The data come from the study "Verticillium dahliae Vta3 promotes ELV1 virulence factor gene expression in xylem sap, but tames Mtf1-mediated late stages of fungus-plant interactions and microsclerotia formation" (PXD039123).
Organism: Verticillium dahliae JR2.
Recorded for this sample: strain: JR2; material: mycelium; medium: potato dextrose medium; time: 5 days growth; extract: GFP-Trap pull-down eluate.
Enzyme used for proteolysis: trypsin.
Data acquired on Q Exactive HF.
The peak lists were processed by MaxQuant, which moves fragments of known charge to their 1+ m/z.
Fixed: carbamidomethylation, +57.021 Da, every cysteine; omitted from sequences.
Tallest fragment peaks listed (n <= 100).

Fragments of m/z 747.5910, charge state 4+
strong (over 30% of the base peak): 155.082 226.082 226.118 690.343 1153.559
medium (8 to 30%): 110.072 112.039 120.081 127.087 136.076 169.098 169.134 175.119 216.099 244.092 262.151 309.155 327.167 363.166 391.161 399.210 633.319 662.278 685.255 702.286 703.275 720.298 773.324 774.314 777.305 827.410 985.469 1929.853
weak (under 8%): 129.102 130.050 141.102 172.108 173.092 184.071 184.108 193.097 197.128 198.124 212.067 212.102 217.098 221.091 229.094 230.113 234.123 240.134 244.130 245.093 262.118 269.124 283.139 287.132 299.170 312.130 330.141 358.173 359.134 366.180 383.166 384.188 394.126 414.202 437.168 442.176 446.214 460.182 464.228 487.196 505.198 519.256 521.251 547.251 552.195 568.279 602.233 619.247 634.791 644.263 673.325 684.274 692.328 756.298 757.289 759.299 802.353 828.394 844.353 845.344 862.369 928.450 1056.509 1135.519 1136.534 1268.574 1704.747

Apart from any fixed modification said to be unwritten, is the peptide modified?
Yes, the peptide bears acetylation on the N-terminus.

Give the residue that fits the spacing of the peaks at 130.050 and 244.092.
With a residue mass of 114.043, asparagine (N) matches the gap of 114.042.

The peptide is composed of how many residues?
Residue count: 29.

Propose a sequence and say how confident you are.
[+42.0106]-SNFNNTAAPVPGATGYDDPAGTHGPHHSR [high]

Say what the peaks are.
110.072 imm H; 120.081 imm F; 127.087 internal-PG-CO; 130.050 b1; 136.076 imm Y; 141.102 internal-AP-CO; 155.082 internal-PG; 169.098 internal-AP; 169.134 internal-PV-CO; 173.092 internal-TA; 175.119 y1; 193.097 internal-GY-CO; 197.128 internal-PV; 212.102 internal-GAT-H2O; 216.099 a2; 221.091 internal-GY; 226.082 b2-H2O; 226.118 internal-PGA; 229.094 internal-NN; 230.113 internal-GAT; 234.123 internal-NF-CO; 240.134 internal-AAP; 244.092 b2; 244.130 internal-TAA; 262.118 internal-NF; 262.151 y2; 269.124 internal-NTA-H2O; 287.132 internal-NTA; 312.130 internal-NNT-H2O; 327.167 internal-PGAT; 330.141 internal-NNT; 358.173 internal-NTAA; 363.166 a3; 384.188 internal-PGATG; 391.161 b3; 394.126 internal-YDD; 399.210 y3; 414.202 y7++; 437.168 internal-TGYD; 464.228 internal-PAGTH; 487.196 b4-H2O; 547.251 internal-PGATGY; 568.279 y11-H2O++; 619.247 b5; 633.319 y5; 634.791 y12++; 690.343 y6; 702.286 b6-H2O; 720.298 b6; 773.324 b7-H2O; 802.353 y15++; 828.394 y25+++; 844.353 b8-H2O; 845.344 b8-NH3; 862.369 b8; 928.450 y8; 985.469 y9; 1056.509 y10; 1136.534 y11-NH3; 1153.559 y11; 1704.747 y16; 1929.853 y19